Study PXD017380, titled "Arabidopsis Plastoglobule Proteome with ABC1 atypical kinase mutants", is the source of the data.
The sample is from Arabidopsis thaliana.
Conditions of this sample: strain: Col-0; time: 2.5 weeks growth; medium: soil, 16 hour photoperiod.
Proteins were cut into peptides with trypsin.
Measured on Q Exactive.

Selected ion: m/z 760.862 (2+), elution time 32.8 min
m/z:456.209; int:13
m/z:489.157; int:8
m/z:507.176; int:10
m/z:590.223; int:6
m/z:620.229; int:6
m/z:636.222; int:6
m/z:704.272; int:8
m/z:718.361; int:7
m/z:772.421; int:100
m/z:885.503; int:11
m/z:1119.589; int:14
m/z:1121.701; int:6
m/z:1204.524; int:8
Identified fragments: 456.209 = int PSGVD, 489.157 = b_4-H2O, 507.176 = b_4, 636.222 = b_5, 772.421 = y_8, 885.503 = y_9, 1204.524 = b_11
Assignment: FDEDEIPSGVDVAK
ID confidence: very likely, 90%
Calculated monoisotopic mass: 1519.7042 Da | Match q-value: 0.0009 | From protein: Plastocyanin major isoform, chloroplastic (DRT112, P42699) | Precursor neutral mass: 1519.709 Da | Peptide ends: one end was not made by the enzyme | Stretches of unproven order: F1-D4, P7-D11, V12-K14